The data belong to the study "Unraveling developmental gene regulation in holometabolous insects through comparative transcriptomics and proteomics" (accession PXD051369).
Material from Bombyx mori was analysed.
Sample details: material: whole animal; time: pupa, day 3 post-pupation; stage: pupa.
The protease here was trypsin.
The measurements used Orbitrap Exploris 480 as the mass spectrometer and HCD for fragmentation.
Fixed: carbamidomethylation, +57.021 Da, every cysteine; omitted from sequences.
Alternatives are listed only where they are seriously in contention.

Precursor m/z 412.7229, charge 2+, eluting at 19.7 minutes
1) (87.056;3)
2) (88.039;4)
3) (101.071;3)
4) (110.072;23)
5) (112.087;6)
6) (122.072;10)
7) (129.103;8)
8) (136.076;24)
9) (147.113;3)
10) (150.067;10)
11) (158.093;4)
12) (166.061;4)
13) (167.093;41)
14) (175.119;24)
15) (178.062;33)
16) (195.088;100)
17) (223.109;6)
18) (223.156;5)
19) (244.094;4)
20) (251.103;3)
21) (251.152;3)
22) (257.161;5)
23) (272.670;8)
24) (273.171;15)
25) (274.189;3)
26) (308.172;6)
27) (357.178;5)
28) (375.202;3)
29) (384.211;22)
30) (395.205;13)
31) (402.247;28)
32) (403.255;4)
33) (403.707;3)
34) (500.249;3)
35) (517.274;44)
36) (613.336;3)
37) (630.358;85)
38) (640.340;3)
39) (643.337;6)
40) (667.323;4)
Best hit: GHIDQVR
Probability: 0.99
PTMs: none | Chemical formula: C34H57N13O11 | Calculated monoisotopic mass: 823.4300 Da | Error: +1.5 ppm | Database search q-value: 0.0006 | Taxon: Bombyx mori | Measured neutral mass: 823.431 Da
Peak assignments:
Imm-D 88.039
Imm-Q 101.071
Imm-H 110.072
Imm-R-NH3 112.087
y1-NH3 158.093
a2 167.093
y1 175.119
b2 195.088
internal HI-CO 223.156
internal DQ 244.094
internal HI 251.152
y2-NH3 257.161
y2 274.189
b3 308.172
internal IDQ 357.178
y6^2+ 384.211
y3 402.247
y4-NH3 500.249
y4 517.274
y5-NH3 613.336
y5 630.358